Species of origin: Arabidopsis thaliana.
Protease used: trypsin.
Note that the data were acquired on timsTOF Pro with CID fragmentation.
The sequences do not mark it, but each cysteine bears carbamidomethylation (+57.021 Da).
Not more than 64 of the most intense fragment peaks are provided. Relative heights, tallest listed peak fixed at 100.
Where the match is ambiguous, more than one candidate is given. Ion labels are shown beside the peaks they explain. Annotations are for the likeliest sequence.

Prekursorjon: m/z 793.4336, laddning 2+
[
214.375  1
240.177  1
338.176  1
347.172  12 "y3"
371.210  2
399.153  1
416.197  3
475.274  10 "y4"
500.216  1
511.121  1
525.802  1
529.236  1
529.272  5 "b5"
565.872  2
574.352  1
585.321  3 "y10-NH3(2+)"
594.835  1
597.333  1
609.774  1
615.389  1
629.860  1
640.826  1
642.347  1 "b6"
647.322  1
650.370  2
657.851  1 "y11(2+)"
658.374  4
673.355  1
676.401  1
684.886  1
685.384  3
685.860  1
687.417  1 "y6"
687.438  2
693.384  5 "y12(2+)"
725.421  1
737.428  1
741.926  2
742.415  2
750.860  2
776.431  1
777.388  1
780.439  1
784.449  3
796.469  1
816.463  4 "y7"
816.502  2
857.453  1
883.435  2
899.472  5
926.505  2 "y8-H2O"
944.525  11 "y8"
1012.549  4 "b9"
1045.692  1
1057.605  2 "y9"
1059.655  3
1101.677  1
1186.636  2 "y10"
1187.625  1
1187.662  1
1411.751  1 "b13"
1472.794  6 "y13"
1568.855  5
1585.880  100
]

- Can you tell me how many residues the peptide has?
  Residues: 14.

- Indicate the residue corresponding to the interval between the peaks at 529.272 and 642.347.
  The residue matching the gap of 113.075 is leucine or isoleucine (L/I), residue mass 113.084.

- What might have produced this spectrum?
  1. LSAQELQELVKGDR	0.99

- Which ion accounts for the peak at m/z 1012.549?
  It is b9 at m/z 1012.549: the first 9 residues (LSAQELQEL), charge 1+.

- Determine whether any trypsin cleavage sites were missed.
  Total missed: 1 (after K11).

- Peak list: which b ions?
  b5, b6, b9 and b13.